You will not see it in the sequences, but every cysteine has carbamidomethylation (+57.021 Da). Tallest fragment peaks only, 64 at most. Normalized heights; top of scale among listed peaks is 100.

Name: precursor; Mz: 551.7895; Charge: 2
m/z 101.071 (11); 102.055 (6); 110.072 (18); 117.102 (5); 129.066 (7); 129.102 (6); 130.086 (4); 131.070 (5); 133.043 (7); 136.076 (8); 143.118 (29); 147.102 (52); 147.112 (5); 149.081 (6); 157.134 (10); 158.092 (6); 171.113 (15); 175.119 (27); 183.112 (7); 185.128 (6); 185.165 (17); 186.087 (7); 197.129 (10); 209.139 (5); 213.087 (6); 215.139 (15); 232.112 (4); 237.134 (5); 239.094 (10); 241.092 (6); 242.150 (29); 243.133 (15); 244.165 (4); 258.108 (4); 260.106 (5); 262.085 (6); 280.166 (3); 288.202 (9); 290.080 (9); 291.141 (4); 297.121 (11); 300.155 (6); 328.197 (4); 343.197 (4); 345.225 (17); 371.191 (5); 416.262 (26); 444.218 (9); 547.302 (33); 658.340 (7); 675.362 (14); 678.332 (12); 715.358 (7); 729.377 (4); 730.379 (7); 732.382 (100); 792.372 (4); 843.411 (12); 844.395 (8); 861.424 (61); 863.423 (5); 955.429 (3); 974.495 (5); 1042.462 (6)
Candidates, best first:
* AGLEGQMAGLR - very high
Calculated monoisotopic mass: 1101.5601 Da
Precursor error: +4.0 ppm
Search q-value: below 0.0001
Stretches of unproven order: A1-G2
Fragment assignments: 101.071 a2+, 102.055 imm E, 129.066 b2+, 143.118 internal GL-CO, 158.092 y1-NH3+, 171.113 internal GL, 175.119 y1+, 186.087 internal GQ, 215.139 internal LE-CO, 232.112 internal QM-CO, 242.150 b3+, 243.133 internal LE, 260.106 internal QM, 288.202 y2+, 300.155 internal GLE, 328.197 y3-NH3+, 343.197 a4+, 345.225 y3+, 371.191 b4+, 416.262 y4+, 547.302 y5+, 658.340 y6-NH3+, 675.362 y6+, 715.358 y7-NH3+, 732.382 y7+, 843.411 y8-H2O+, 844.395 y8-NH3+, 861.424 y8+

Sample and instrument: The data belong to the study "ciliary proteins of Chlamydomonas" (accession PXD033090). The sample analysed here came from Chlamydomonas reinhardtii. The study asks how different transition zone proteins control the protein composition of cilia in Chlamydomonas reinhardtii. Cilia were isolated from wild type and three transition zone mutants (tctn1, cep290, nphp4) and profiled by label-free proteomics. Protease: trypsin. For these measurements the instrument was Q Exactive HF and fragmentation was done by HCD.